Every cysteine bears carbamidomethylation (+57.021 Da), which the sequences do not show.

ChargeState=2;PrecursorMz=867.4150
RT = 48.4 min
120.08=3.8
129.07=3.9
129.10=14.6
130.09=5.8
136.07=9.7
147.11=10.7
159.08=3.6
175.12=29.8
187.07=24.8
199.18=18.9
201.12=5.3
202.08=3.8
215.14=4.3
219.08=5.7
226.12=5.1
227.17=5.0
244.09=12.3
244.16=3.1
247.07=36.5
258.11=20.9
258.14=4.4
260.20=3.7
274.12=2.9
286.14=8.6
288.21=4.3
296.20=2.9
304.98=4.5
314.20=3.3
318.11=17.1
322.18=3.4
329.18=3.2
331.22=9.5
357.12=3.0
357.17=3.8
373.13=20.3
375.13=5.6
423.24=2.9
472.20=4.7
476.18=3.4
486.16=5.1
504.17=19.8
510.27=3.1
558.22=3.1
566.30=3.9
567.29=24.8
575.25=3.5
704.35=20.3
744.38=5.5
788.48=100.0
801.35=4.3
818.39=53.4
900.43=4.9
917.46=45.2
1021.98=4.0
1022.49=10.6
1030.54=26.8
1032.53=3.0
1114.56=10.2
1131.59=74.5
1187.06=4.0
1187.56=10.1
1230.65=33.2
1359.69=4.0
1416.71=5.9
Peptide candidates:
1) MDAGEVTLVNHGSTFR | very strong, 99%
PTMs: none | Calculated monoisotopic mass: 1732.8203 Da | Mass error: -2.8 ppm | Explained intensity: 68% | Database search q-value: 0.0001 | Protein: Sentrin-specific protease 1 (Senp1, P59110) | Residues: 10-25 | Taxon: Mus musculus | Precursor neutral mass: 1732.815 Da | Order taken from the database: M1-D2
Matched peaks: 120.08 immonium F, 129.07 int AG, 159.08 int DA-CO, 175.12 y1, 187.07 int DA, 201.12 int VT, 215.14 int TL, 219.08 a2, 244.09 int DAG, 247.07 b2, 258.11 int AGE, 286.14 int GEV, 318.11 b3, 322.18 y2, 357.12 b4-H2O, 373.13 int DAGE, 375.13 b4, 423.24 y3, 476.18 a5, 486.16 b5-H2O, 504.17 b5, 510.27 y4, 566.30 y10 2+, 567.29 y5, 704.35 y6, 744.38 y14 2+, 801.35 y7-NH3, 818.39 y7, 900.43 y8-NH3, 917.46 y8, 1030.54 y9, 1114.56 y10-NH3, 1131.59 y10, 1230.65 y11, 1359.69 y12, 1416.71 y13

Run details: Taxonomy: Mus musculus. Sample conditions: material: male germ cells; fraction: fraction 2. For digestion, trypsin was used. Instrument = Q Exactive HF; fragmentation = HCD.